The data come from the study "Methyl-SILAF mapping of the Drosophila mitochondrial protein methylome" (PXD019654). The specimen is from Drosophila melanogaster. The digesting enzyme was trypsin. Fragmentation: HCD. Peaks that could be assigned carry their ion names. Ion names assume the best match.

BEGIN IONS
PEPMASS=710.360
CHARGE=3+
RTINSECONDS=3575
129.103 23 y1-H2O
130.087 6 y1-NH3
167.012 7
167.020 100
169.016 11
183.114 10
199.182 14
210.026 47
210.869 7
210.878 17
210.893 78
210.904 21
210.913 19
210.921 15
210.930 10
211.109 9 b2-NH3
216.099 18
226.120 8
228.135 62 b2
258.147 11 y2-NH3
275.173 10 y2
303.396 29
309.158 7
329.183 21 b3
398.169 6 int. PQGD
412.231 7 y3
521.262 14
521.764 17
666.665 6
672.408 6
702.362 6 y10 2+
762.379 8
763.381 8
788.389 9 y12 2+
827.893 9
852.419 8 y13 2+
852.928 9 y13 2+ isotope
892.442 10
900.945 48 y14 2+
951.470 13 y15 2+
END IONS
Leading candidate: INTPQGDKQTYREWHQK
Certainty: 90%
Chemical formula: C93H141N29O29
Monoisotopic mass: 2128.0450 Da
Intensity explained: 33%
Bonds covered: 7 of 16
Protein match: Mitochondrial transcription factor A, isoform B (TFAM, Q86BR8)
Residues: 199-215
Protein's organism: Drosophila melanogaster
Precursor neutral mass: 2128.058 Da
Stretches of unproven order: I1-N2, G6-D7, K8-W14, Q16-K17